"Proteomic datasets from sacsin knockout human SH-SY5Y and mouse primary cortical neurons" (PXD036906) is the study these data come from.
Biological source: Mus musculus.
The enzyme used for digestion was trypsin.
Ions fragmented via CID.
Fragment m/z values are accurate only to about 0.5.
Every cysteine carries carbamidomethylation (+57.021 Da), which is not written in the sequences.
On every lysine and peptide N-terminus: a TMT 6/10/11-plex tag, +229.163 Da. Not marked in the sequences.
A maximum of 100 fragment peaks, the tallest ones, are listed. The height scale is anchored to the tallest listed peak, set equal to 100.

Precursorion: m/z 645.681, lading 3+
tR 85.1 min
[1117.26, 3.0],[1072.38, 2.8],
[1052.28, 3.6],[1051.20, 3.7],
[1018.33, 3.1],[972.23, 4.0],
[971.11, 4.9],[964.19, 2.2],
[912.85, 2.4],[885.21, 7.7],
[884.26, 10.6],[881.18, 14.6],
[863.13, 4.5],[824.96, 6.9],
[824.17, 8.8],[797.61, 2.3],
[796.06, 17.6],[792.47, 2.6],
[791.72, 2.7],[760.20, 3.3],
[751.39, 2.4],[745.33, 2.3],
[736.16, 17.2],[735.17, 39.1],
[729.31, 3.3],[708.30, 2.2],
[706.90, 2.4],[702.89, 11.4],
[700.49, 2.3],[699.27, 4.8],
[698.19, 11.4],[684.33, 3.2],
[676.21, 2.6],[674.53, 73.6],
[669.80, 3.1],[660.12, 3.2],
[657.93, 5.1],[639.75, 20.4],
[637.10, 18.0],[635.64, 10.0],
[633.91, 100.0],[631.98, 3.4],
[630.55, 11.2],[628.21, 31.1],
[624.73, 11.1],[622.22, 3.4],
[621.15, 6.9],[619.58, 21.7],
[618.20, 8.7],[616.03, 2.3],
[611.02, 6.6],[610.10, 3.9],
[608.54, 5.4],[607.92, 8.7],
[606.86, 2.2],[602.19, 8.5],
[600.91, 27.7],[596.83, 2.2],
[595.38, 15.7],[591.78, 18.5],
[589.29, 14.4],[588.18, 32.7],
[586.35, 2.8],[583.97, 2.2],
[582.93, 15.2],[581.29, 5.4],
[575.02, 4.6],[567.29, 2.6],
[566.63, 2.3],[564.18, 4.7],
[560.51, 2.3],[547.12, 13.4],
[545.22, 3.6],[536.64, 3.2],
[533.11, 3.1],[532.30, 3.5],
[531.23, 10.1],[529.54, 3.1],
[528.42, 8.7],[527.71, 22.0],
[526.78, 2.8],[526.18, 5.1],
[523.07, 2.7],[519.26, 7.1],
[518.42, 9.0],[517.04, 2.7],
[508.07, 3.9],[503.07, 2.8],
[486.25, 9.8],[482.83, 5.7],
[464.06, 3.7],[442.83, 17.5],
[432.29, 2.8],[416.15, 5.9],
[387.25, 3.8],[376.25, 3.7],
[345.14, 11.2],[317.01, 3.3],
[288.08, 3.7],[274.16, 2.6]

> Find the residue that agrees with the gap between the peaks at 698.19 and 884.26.
The spacing comes out at 186.07. That corresponds to tryptophan (W), residue mass 186.08.

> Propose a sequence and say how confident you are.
{"QLNLWSTQFGDAGLR": "99%"}

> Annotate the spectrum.
288.08,y2 +LR
345.14,y3 +G
416.15,y4 +A
531.23,y5 +D
588.18,y6 +G
735.17,y7 +F
619.58,y11++
698.19,b4
884.26,b5 +W
486.25,b6++ +S
1072.38,b7 +T
600.91,b8++ +Q
674.53,b9++ +F
702.89,b10++ +G
796.06,b12++ +DA
824.17,b13++ +G
881.18,b14++ +L
527.71,b7-H2O++
591.78,b8-H2O++
639.75,p-H2O+++
532.30,y5 isotope
589.29,y6 isotope
699.27,b4 isotope
736.16,y7 isotope
885.21,b5 isotope

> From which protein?
C-Maf-inducing protein (Cmip, Q9D486), residues 690 to 704.

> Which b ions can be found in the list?
b4, b5, b6, b7, b8, b9, b10, b12, b13 and b14.